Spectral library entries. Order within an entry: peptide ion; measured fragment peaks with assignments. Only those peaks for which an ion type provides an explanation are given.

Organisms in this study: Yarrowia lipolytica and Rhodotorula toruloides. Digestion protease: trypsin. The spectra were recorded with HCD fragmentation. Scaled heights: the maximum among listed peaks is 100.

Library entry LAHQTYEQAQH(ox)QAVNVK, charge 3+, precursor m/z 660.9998
110.070	100	H immonium
129.101	34	y1-H2O
147.111	39	y1
322.186	28	b3
360.222	51	y3
450.243	21	b4
459.290	29	y4
505.770	95	y9²⁺
530.329	23	y5
551.289	23	b5
654.996	20	precursor-H2O³⁺
658.385	33	y6
696.340	26	b6-H2O
714.351	32	b6
726.337	46	b12²⁺
794.414	60	y7-NH3
811.436	51	y7
843.397	64	b7
939.498	51	y8
971.454	45	b8
1010.531	52	y9
1042.489	41	b9
Estimated confidence: fairly confident

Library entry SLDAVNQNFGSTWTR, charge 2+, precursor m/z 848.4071
173.127	16	a2
175.118	8	y1
187.070	5	internal DA
201.122	14	b2
276.165	9	y2
286.137	5	internal DAV
316.149	37	b3
369.175	8	b4-H2O
387.185	26	b4
458.258	4	a5
462.247	7	y3
468.243	8	b5-H2O
486.257	6	b5
563.294	11	y4
650.321	13	y5
707.342	34	y6
854.408	21	y7
968.450	36	y8
1079.473	9	y9-NH3
1096.510	30	y9
1193.523	18	y10-NH3
1210.549	100	y10
1309.615	22	y11
1380.647	6	y12
1495.679	7	y13
Estimated confidence: confident

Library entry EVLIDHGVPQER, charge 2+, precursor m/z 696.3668
110.070	3	H immonium
175.118	6	y1
201.122	12	a2
211.107	3	b2-H2O
229.117	21	b2
324.192	7	b3-H2O
342.201	28	b3
411.714	20	y7²⁺
455.288	3	b4
469.227	12	y8²⁺
512.245	4	y4-NH3
516.764	3	y9-H2O²⁺
525.769	23	y9²⁺
529.273	51	y4
582.312	40	y10²⁺
628.339	6	y5
631.849	8	y11²⁺
679.374	5	a6
685.361	35	y6
687.362	100	precursor-H2O²⁺
707.372	8	b6
746.386	3	b7-H2O
764.392	8	b7
822.421	37	y7
835.462	5	a8
845.450	9	b8-H2O
863.460	25	b8
937.448	55	y8
1050.533	19	y9
1163.615	10	y10
1217.615	3	b11
Estimated confidence: confident